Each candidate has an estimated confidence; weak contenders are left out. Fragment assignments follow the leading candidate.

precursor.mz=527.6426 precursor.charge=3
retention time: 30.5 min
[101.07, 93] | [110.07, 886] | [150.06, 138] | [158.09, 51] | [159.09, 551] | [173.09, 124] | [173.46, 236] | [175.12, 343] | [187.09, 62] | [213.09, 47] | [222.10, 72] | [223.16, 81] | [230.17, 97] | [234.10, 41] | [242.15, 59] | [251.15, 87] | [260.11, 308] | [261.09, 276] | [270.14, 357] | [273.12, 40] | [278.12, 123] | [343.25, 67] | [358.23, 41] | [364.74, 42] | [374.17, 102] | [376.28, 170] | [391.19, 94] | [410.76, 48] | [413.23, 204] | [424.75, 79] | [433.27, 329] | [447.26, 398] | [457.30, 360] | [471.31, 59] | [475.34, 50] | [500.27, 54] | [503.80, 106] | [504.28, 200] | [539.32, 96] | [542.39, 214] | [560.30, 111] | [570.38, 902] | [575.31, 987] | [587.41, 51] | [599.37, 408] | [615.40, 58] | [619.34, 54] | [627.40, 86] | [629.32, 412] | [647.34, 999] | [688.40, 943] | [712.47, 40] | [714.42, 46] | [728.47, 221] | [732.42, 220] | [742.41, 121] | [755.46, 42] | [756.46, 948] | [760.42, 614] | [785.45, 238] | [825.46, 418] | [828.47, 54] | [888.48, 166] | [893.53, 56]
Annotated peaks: 175.12 y1 +R, 391.19 y3 +TD, 504.28 y4 +I, 575.31 y5 +A, 688.40 y6 +L, 825.46 y7 +H, 413.23 y7^2, 343.25 b1 +(tmt)-I, 457.30 b2 +N, 570.38 b3 +L, 756.46 b4 +W, 893.53 b5 +H, 447.26 b5^2, 503.80 b6^2 +L, 539.32 b7^2 +A, 158.09 y1-17, 273.12 y2-17, 374.17 y3-17, 542.39 a3, 728.47 a4, 223.16 internal HL-28, 251.15 internal HL, 110.07 imm H, 159.09 imm W, 230.17 cleaved tag
Sequence: (tmt)-INLWHLAITDR [very high]
Mods: a TMT 6/10/11-plex tag on the N-terminus | Elemental formula: C70[13C]4H118N19[15N]O18 | Calculated mass: 1579.9038 Da | Bond coverage: 9 of 10 | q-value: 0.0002 | Organism: Homo sapiens | Precursor neutral mass: 1579.906 Da | Stretches of unproven order: T9-D10

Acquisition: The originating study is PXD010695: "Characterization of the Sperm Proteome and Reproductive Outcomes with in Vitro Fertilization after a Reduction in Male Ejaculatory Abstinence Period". The sample material stems from Homo sapiens. Cleavage enzyme: trypsin. MS/MS on Orbitrap Fusion, fragmentation by HCD.